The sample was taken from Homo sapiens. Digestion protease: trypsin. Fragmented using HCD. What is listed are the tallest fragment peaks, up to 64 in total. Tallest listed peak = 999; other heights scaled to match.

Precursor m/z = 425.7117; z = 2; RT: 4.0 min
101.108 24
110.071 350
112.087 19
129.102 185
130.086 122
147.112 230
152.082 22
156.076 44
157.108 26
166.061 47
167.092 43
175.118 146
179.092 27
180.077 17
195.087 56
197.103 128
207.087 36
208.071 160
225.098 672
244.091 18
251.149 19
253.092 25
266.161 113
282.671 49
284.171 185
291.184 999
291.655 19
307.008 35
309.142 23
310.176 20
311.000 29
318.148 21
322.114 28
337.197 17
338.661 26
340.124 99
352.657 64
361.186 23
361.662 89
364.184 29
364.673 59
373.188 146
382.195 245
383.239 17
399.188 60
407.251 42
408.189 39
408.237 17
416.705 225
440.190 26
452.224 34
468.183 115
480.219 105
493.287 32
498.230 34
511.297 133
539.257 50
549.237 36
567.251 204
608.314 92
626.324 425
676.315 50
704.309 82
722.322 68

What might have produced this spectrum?
SHDGAVHK 99%

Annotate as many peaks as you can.
147.11: y1, 284.17: y2, 383.24: y3, 511.30: y5, 626.32: y6, 382.20: y7^2, 225.10: b2, 340.12: b3, 468.18: b5, 567.25: b6, 704.31: b7, 352.66: b7^2, 129.10: y1-H2O, 130.09: y1-NH3, 266.16: y2-H2O, 608.31: y6-H2O, 373.19: y7-H2O^2, 207.09: b2-H2O, 322.11: b3-H2O, 549.24: b6-H2O, 197.10: a2, 440.19: a5, 539.26: a6, 676.32: a7, 416.71: parent-H2O^2, 244.09: internal DGA, 253.09: internal HD, 101.11: K immonium, 110.07: H immonium

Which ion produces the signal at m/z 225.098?
The peak at m/z 225.098 is b2: the first 2 residues (SH), charge 1+.

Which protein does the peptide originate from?
Myc-associated zinc finger protein (MAZ, P56270), residues 328 to 335.

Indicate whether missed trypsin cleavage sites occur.
Missed sites: 0.

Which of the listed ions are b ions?
b2, b3, b5, b6 and b7.